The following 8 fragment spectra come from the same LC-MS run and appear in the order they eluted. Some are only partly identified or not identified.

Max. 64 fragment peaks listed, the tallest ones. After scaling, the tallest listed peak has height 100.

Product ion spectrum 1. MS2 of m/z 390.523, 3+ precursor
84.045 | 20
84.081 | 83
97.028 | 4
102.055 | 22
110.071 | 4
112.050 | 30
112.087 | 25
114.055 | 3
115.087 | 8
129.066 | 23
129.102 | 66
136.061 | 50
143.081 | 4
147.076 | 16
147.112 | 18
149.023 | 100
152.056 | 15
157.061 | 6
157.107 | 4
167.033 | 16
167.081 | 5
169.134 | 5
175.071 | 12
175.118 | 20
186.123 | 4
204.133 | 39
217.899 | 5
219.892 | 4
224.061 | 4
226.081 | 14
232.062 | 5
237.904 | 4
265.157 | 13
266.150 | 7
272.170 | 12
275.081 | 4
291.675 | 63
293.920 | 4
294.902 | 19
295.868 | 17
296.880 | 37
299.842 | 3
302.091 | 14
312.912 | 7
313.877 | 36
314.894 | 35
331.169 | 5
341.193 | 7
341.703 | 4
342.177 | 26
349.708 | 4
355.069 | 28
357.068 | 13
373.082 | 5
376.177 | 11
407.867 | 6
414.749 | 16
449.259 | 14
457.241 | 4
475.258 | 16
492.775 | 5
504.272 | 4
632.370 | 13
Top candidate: SSS(+79.97)PVKKGDGK, probability 90%
Peak assignments: 84.081 K-NH3 immonium | 129.102 y1-H2O | 147.076 a2 | 147.112 y1 | 157.061 b2-H2O | 175.071 b2 | 186.123 y2-H2O | 204.133 y2 | 376.177 y4 | 414.749 y8++ | 449.259 y9-H3PO4++ | 492.775 y10-H3PO4++ | 504.272 y5 | 632.370 y6

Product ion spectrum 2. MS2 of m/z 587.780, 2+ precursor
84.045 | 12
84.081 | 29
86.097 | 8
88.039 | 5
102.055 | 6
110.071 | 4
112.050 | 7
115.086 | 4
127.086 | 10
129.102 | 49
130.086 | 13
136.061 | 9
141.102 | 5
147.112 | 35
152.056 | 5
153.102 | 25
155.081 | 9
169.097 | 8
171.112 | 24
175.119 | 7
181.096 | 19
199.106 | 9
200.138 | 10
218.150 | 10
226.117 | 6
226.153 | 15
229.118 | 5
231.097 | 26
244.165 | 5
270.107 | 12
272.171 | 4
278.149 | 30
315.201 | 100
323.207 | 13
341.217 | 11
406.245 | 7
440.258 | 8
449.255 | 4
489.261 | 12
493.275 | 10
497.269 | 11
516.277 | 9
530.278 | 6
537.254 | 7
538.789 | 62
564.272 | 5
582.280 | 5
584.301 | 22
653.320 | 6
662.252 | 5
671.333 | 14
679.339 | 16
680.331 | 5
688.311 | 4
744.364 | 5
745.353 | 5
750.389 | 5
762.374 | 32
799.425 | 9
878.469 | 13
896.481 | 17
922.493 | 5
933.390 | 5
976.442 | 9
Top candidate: T(+79.97)PPKSPGDPAK, probability 99%
Peak assignments: 84.081 K-NH3 immonium | 88.039 D immonium | 127.086 internal-PG-CO | 129.102 y1-H2O | 130.086 y1-NH3 | 141.102 internal-PA-CO | 147.112 y1 | 155.081 internal-PG | 169.097 internal-PA | 181.096 b2-H3PO4 | 200.138 y2-H2O | 218.150 y2 | 226.153 internal-PK | 270.107 internal-PGD | 278.149 b3-H3PO4 | 315.201 y3 | 323.207 internal-PPK | 406.245 b4-H3PO4 | 493.275 b5-H3PO4 | 497.269 y10++ | 538.789 prec-H3PO4++ | 584.301 y6 | 653.320 y7-H2O | 671.333 y7 | 762.374 b8-H3PO4 | 799.425 y8 | 878.469 y9-H2O | 896.481 y9

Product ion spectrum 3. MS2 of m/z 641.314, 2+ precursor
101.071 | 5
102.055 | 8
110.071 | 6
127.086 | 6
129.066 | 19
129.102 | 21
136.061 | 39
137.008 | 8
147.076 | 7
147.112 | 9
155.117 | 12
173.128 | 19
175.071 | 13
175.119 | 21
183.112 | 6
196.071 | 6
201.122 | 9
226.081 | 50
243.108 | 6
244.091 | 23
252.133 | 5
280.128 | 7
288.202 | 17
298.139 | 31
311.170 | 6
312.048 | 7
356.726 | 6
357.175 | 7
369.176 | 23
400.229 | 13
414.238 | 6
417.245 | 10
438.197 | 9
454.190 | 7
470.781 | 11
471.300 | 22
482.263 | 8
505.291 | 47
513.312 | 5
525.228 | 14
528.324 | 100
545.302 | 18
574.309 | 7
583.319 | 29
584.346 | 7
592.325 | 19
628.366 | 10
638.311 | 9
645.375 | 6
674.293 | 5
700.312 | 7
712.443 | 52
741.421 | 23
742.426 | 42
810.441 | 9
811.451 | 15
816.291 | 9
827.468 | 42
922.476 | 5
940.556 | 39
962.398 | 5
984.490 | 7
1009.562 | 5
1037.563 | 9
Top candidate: SSS(+79.97)LDALGPARK, probability 99%
Peak assignments: 129.102 y1-H2O | 147.076 a2 | 147.112 y1 | 175.071 b2 | 244.091 b3-H3PO4 | 356.726 y7++ | 357.175 b4-H3PO4 | 414.238 y8++ | 470.781 y9++ | 471.300 y4 | 505.291 y10-H3PO4++ | 528.324 y5 | 592.325 prec-H3PO4++ | 712.443 y7 | 810.441 y8-NH3 | 827.468 y8 | 940.556 y9

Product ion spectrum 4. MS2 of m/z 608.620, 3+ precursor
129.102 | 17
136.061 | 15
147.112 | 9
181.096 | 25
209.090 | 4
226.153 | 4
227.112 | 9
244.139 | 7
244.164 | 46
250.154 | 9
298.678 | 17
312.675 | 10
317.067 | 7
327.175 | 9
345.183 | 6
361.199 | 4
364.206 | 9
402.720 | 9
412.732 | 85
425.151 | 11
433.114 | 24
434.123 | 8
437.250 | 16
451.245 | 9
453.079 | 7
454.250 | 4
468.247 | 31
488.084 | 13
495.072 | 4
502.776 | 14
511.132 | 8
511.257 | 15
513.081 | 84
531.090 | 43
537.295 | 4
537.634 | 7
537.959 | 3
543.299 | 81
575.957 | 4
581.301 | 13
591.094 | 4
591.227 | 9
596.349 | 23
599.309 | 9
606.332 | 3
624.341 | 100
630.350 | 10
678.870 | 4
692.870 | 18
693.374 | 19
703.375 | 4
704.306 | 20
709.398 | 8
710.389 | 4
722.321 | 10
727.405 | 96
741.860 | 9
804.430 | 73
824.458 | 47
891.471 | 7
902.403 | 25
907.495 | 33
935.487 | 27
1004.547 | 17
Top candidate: SRT(+79.97)PSLPT(+79.97)PPTREPK, probability 90% or SRTPS(+79.97)LPT(+79.97)PPTREPK, probability 5%
Same sequence; the site is what is uncertain.
Peak assignments, taking the likeliest candidate: 129.102 y1-H2O | 147.112 y1 | 226.153 y2-H2O | 227.112 b2-NH3 | 244.139 b2 | 244.164 y2 | 312.675 b6-H3PO4++ | 327.175 b3-H3PO4 | 361.199 b7-H3PO4++ | 364.206 y6++ | 412.732 y7++ | 425.151 b3 | 454.250 y8-H3PO4++ | 502.776 y9-H3PO4++ | 511.257 b5-H3PO4 | 575.957 prec-H3PO4+++ | 581.301 internal-PPTRE | 591.227 b5-H2O | 624.341 b6-H3PO4 | 630.350 y5 | 704.306 b6-H2O | 709.398 y6-H2O | 722.321 b6 | 727.405 y6 | 741.860 b13-H3PO4++ | 824.458 y7 | 902.403 b8-H3PO4 | 907.495 y8-H3PO4 | 1004.547 y9-H3PO4

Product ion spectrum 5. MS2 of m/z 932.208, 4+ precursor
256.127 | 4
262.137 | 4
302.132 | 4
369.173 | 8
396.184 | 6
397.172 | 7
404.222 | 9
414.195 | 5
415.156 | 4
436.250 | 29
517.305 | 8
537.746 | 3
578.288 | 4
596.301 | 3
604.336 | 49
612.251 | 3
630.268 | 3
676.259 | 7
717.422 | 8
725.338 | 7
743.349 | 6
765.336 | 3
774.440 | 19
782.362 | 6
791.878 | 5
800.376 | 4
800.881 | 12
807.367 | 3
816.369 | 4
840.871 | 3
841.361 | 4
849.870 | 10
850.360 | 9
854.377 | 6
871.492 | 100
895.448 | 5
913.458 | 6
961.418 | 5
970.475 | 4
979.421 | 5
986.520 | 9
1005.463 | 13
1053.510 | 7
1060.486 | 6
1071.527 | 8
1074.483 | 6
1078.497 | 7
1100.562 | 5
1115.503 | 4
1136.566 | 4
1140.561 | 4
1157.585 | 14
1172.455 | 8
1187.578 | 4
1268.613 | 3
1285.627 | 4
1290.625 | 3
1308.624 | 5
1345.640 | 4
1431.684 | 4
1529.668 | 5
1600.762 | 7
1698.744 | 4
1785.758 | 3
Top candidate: EEGVSQLGLGTPSAPES(+79.97)PGKPVSGVQGNDPGISLTQR, probability 65% or EEGVSQLGLGTPSAPESPGKPVS(+79.97)GVQGNDPGISLTQR, probability 10% or EEGVSQLGLGTPS(+79.97)APESPGKPVSGVQGNDPGISLTQR, probability 10%
Same sequence; the site is what is uncertain.
Peak assignments, taking the likeliest candidate: 256.127 internal-GTP | 397.172 b4-H2O | 404.222 y3 | 415.156 internal-QGND | 436.250 y8++ | 517.305 y4 | 604.336 y5 | 612.251 b6-H2O | 630.268 b6 | 717.422 y6 | 725.338 b7-H2O | 743.349 b7 | 774.440 y7 | 782.362 b8-H2O | 800.376 b8 | 871.492 y8 | 895.448 b9-H2O | 913.458 b9 | 970.475 b10 | 986.520 y9 | 1053.510 b11-H2O | 1071.527 b11 | 1100.562 y10 | 1140.561 y11-NH3 | 1157.585 y11 | 1268.613 y12-NH3 | 1285.627 y12 | 1308.624 b14-H2O

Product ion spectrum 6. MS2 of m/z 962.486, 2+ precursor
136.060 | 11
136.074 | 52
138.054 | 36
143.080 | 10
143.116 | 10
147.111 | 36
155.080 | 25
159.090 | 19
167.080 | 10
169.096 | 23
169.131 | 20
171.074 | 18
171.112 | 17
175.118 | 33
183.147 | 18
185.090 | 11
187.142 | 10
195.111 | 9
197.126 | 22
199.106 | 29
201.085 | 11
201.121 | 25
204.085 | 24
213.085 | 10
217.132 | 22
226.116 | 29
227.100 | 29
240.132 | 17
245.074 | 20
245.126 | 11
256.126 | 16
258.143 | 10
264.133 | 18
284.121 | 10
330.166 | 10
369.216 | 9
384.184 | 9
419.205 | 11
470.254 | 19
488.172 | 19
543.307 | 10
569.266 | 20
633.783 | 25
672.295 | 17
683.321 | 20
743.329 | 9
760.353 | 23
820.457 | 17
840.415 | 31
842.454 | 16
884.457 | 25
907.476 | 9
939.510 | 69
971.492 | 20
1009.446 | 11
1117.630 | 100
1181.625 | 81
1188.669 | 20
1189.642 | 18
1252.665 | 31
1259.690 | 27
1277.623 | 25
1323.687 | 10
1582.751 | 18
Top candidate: DEWGLAAPISPGPLTPM(+15.99)R, probability 99%
Peak assignments: 159.090 W immonium | 175.118 y1 | 240.132 internal-AAP | 245.074 b2 | 419.205 y3 | 488.172 b4 | 672.295 b6 | 743.329 b7 | 820.457 y8-CH4SO | 884.457 y8 | 971.492 y9 | 1117.630 y11-CH4SO | 1181.625 y11 | 1188.669 y12-CH4SO | 1252.665 y12 | 1323.687 y13

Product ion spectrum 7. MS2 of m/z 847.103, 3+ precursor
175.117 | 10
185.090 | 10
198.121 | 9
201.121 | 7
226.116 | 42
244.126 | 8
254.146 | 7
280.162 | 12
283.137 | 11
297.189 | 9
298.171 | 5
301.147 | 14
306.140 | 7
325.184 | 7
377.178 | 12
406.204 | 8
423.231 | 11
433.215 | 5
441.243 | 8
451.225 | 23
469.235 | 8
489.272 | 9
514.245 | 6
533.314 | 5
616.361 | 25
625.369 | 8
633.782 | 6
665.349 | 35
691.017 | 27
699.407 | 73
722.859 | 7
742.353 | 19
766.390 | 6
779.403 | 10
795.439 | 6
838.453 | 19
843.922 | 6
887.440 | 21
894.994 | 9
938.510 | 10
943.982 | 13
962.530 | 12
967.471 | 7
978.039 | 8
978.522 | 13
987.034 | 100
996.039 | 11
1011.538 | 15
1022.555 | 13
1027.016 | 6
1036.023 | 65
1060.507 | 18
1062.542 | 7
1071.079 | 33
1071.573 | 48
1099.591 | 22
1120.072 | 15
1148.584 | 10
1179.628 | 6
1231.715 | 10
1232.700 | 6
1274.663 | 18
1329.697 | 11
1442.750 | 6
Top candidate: GSVGPAPSLSELDLRPPS(+79.97)PINLSR, probability 99%
Peak assignments: 175.117 y1 | 185.090 internal-PS | 201.121 internal-SL | 226.116 b3-H2O | 244.126 b3 | 254.146 internal-VGP | 280.162 internal-PSL-H2O | 283.137 b4-H2O | 298.171 internal-PSL | 301.147 b4 | 325.184 internal-PIN | 441.243 a6 | 451.225 b6-H2O | 469.235 b6 | 489.272 y4 | 514.245 internal-PSLSE | 616.361 y11-H3PO4++ | 665.349 y11++ | 699.407 y6 | 722.859 y12++ | 779.403 y13++ | 838.453 y15-H3PO4++ | 843.922 y14++ | 887.440 y15++ | 894.994 y16-H3PO4++ | 938.510 y17-H3PO4++ | 943.982 y16++ | 962.530 y9-H3PO4 | 987.034 y18-H3PO4++ | 1022.555 y19-H3PO4++ | 1027.016 y18-H2O++ | 1036.023 y18++ | 1060.507 y9 | 1062.542 y19-H2O++ | 1071.079 y20-H3PO4++ | 1071.573 y20-H3PO4++ iso1 | 1099.591 y21-H3PO4++ | 1120.072 y20++ | 1148.584 y21++ | 1231.715 y11-H3PO4 | 1329.697 y11

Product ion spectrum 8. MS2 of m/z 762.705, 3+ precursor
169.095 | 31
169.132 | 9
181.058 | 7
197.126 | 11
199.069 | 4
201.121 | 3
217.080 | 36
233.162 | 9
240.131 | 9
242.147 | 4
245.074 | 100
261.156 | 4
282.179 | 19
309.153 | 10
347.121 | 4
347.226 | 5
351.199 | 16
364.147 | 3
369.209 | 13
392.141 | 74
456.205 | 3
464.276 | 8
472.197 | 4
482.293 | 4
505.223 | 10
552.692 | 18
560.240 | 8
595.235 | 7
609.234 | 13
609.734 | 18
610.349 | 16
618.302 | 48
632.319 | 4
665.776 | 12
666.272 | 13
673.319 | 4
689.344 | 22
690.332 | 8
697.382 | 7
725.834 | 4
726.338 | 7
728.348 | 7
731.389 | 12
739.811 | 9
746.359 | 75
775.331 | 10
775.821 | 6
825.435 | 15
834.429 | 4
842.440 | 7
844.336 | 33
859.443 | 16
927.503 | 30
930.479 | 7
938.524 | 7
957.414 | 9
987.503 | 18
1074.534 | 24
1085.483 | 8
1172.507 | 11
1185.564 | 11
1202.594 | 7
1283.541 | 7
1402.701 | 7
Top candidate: DEFLPALSLQSGALGGS(+79.97)SESLK, probability 50% or DEFLPALSLQSGALGGSS(+79.97)ESLK, probability 45%
Same sequence; the site is what is uncertain.
Peak assignments, taking the likeliest candidate: 169.095 internal-PA | 201.121 internal-LS | 217.080 a2 | 233.162 internal-FL-CO | 242.147 internal-LQ | 245.074 b2 | 261.156 internal-FL | 282.179 internal-LPA | 347.226 y3 | 364.147 a3 | 369.209 internal-PALS | 392.141 b3 | 482.293 internal-PALSL | 505.223 b4 | 610.349 internal-PALSLQ | 632.319 y6-H3PO4 | 673.319 b6 | 689.344 y7-H3PO4 | 746.359 y8-H3PO4 | 842.440 y18-H3PO4++ | 844.336 y8 | 859.443 y9-H3PO4 | 930.479 y10-H3PO4 | 957.414 y9 | 987.503 y11-H3PO4 | 1074.534 y12-H3PO4 | 1085.483 y11 | 1172.507 y12 | 1202.594 y13-H3PO4 | 1283.541 y13-NH3 | 1402.701 y15-H3PO4

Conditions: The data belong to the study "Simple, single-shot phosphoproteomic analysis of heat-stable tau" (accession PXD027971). Organisms in this study: Macaca mulatta and Rattus norvegicus. Enzymatic digestion was performed using trypsin. Mass spectrometer: Q Exactive.